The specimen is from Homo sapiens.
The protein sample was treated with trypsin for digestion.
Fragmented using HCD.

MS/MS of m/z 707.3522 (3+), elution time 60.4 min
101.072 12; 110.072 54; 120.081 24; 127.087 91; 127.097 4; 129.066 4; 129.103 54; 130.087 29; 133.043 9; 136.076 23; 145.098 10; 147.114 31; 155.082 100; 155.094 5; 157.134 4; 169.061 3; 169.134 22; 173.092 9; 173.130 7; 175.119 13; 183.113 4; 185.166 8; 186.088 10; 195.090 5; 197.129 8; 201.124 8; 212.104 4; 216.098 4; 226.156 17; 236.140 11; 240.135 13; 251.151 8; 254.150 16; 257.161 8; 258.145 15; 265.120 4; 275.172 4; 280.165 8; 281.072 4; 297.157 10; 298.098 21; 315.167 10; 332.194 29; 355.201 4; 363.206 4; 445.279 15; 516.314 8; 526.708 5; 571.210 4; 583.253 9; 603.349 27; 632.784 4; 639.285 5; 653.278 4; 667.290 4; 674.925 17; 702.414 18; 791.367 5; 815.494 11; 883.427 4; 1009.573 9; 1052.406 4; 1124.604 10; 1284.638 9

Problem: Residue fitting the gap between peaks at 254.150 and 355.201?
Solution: Observed difference: 101.051. Matching residue: threonine (T). Residue mass: 101.048.

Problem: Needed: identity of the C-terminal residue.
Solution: Lysine (K).

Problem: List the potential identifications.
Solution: GPVTALC(cam)HC(cam)N(deam)GHLVSAIGQK, 99%

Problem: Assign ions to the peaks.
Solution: 155.082 b2, 127.087 a2, 110.072 imm. H, 129.103 y1-18, 147.114 y1, 130.087 y1-17, 332.194 y3, 603.349 y6, 169.134 internal-PV-28, 298.098 internal-C(cam)H, 702.414 y7, 226.156 a3, 254.150 b3, 445.279 y4, 258.145 y2-17, 101.072 imm. Q, 236.140 b3-18, 815.494 y8, 1124.604 y11, 186.088 internal-GQ, 145.098 internal-TA-28, 315.167 y3-17, 1009.573 y10, 133.043 imm. C(cam), 1284.638 y12, 173.092 internal-TA, 197.129 internal-PV, 201.124 internal-VT, 257.161 y2-18, 251.151 internal-HL, 516.314 y5, 173.130 internal-VT-28, 195.090 internal-GH, 791.367 y14^2+, 275.172 y2, 571.210 internal-LC(cam)HC(cam), 183.113 internal-VT-18, 355.201 b4, 883.427 y16^2+, 653.278 b12^2+

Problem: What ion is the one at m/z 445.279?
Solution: The peak at m/z 445.279 is assigned to y4, which represents the last 4 residues (IGQK), charge 1+.

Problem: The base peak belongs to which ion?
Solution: m/z 155.082, ion b2, the first 2 residues (GP), charge 1+.

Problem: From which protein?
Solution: Cleavage and polyadenylation specificity factor subunit 1 (CPSF1, Q10570), residues 1170 to 1189.